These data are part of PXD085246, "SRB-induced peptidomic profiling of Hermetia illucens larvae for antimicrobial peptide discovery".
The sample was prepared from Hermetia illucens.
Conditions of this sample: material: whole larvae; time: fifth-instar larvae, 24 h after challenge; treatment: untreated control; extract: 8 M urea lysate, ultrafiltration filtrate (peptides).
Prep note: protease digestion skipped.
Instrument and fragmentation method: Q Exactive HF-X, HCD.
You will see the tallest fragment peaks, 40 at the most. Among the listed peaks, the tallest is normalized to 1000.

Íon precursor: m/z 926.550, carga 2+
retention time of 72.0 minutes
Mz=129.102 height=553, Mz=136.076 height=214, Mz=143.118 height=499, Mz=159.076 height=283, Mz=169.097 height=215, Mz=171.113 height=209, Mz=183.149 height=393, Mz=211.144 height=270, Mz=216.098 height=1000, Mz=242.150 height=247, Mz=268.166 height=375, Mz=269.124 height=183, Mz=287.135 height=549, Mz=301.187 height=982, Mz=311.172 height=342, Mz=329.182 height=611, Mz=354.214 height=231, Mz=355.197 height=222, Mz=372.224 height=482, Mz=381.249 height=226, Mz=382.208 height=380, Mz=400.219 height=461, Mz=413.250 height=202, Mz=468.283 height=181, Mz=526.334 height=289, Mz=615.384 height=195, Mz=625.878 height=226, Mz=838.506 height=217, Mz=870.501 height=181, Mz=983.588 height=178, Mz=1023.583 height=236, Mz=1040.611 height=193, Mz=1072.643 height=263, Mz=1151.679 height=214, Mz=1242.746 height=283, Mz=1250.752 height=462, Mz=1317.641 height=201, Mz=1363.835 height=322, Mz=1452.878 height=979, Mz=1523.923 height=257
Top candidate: SAGIAPLGLSSGLLGQKVIA
Posterior probability: 0.90
Next best: none close
Modified residues: none; Chemical formula: C83H146N22O25; Cleavages seen: 7 of 19; From protein: Uncharacterized protein (HERILL_LOCUS4004, A0A7R8YPQ0); Location: 186-205
Explained peaks: y6 at 615.384 | y11 at 1072.643 | y13 at 1242.746 | y15 at 1452.878 | y16 at 1523.923 | b2 at 159.076 | b3 at 216.098 | b4 at 329.182 | b5 at 400.219 | y18-H2O++ at 838.506 | b4-H2O at 311.172 | b5-H2O at 382.208 | a4 at 301.187 | a5 at 372.224 | int. AGI at 242.150 | int. PLG at 268.166 | int. PLGL at 381.249 | int. GQKV at 413.250 | int. PLGLS at 468.283